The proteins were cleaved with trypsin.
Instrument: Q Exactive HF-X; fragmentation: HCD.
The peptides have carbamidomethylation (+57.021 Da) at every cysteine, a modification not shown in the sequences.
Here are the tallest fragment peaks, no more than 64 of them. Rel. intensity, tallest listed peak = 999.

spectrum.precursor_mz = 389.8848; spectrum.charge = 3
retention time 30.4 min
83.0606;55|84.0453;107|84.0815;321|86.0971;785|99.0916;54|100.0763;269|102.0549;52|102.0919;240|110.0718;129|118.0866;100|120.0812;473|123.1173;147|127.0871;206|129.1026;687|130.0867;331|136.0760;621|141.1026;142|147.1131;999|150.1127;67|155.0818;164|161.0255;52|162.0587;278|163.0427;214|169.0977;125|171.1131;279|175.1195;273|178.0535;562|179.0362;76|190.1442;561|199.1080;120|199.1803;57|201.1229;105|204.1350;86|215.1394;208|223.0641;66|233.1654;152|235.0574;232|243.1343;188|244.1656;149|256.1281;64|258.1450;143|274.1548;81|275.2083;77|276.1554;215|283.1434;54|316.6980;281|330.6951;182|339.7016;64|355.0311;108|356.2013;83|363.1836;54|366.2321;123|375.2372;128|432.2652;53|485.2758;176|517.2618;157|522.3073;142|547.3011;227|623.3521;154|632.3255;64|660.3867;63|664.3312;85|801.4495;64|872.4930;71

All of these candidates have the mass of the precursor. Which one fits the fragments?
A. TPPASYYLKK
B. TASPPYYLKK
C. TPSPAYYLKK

A, that is, TPPASYYLKK.

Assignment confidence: confident, 99%
Assigned peaks:
* 147.1131 = y1
* 275.2083 = y2
* 801.4495 = y6
* 872.4930 = y7
* 485.2758 = y8(2+)
* 356.2013 = y9(3+)
* 199.1080 = b2
* 129.1026 = y1-18
* 130.0867 = y1-17
* 171.1131 = a2
* 256.1281 = int(PAS)
* 84.0815 = imm. K-17
* 86.0971 = imm. L/I
* 136.0760 = imm. Y